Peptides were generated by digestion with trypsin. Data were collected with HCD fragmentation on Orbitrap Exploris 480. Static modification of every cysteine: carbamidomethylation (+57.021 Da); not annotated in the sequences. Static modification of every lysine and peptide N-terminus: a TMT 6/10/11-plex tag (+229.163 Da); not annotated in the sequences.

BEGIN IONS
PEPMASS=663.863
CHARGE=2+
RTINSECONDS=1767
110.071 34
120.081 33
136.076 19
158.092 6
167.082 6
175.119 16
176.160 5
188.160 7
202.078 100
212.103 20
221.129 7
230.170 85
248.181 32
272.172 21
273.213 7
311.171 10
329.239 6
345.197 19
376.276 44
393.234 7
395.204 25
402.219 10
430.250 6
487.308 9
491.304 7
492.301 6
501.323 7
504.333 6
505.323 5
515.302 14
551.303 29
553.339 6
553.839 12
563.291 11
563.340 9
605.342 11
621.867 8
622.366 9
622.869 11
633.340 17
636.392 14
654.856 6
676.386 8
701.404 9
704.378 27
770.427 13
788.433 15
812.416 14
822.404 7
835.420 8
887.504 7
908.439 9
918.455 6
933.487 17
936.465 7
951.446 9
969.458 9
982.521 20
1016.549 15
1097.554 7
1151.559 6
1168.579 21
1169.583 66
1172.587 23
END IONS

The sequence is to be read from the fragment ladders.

Converting the precursor at m/z 663.863 (2+) to neutral mass gives 1325.711 Da.

From a start of water plus a proton (19.018), the y ions read from the C-terminal end:
y1 376.276: +357.258 = K(+229.16)
y2 505.323: +129.047 = E
y4 812.416: +307.093 = a gap that fits C(+57.02) + F (order open)
y6 982.521: +170.105 = a gap that fits A + V, or G + L/I (order open)
Spacing between the final y ion and MH+: 344.20 = D with the terminal +229.16

b ions in order from the N-terminus, measured from a proton (1.007):
b1 345.197: +344.190 = D with the terminal +229.16
b2 402.219: +57.022 = G
b3 515.302: +113.083 = L/I
b5 822.404: +307.102 = a gap that fits C(+57.02) + F (order open)
b6 951.446: +129.042 = E
From: last b ion; to: whole peptide (MH+ - H2O); difference: 357.26 = K(+229.16)

What the steps support is DGL{307.102}EK; they leave the rest open. Read L as L or I.

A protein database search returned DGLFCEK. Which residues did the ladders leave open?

307.102 = FC[Carbamidomethyl] (calculated 307.099)
The whole peptide comes to 1325.706 Da, against 1325.711 measured.

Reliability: 0.95
Assignments:
376.28: y1+
505.32: y2+
812.42: y4+
982.52: y6+
345.20: b1+
402.22: b2+
515.30: b3+
822.40: b5+
951.45: b6+
487.31: a3+
654.86: precursor-H2O++
120.08: imm(F)
230.17: cleaved tag